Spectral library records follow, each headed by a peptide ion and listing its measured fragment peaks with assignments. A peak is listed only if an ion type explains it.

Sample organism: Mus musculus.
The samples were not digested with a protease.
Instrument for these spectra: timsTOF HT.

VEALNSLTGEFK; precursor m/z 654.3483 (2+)
201.122[10] <a(2)>
229.116[19] <b(2)>
300.154[62] <b(3)>
385.244[12] <a(4)>
413.242[14] <b(4)>
416.214[5] <int NSLT>
439.719[6] <y(8)-17(2+)>
480.246[31] <y(4)>
496.259[6] <y(9)-17(2+)>
581.296[55] <y(5)>
694.380[23] <y(6)>
763.397[5] <y(7)-18>
781.411[53] <y(7)>
878.434[5] <y(8)-17>
895.453[100] <y(8)>
1008.538[36] <y(9)>
1079.572[71] <y(10)>
1208.613[8] <y(11)>
1209.613[8] <y(11) 13C>
Posterior probability: 0.99